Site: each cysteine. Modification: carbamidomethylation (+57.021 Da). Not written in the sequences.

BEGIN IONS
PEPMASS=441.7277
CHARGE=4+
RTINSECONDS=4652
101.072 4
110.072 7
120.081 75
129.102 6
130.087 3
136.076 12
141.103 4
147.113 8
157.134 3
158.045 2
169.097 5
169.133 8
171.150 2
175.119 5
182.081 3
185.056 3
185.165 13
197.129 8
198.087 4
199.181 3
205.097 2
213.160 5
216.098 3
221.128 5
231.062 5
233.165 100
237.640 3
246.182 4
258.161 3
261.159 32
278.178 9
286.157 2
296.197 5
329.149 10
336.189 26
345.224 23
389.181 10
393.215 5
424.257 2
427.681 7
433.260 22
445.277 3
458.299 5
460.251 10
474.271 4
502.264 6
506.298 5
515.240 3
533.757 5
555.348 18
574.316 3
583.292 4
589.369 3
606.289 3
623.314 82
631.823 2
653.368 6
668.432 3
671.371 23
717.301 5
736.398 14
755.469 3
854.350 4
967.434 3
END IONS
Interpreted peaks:
147.113: y1 +K
515.240: y4 +HCA
717.301: y6 +SD
854.350: y7 +H
427.681: y7++
967.434: y8 +L
533.757: y9++ +V
583.292: y10++ +V
631.823: y11++ +P
169.097: b2 +PA
389.181: b4 +YG
502.264: b5 +I
129.102: y1-H2O
130.087: y1-NH3
141.103: a2
474.271: a5
296.197: internal-PVV
110.072: H immonium
136.076: Y immonium
Peptide: PAYGIPVVLHSDHCAK
Match confidence: 99%
Molecular formula: C79H122N22O22S; Precursor error: -0.4 ppm; Backbone bonds with an ion: 10 of 15; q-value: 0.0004; Cleavage: one end was not made by the enzyme; Stretches of unproven order: P1-A2, Y3-G4, S11-D12, H13-A15

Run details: Protein digestion was performed with trypsin. The spectra were recorded with HCD fragmentation.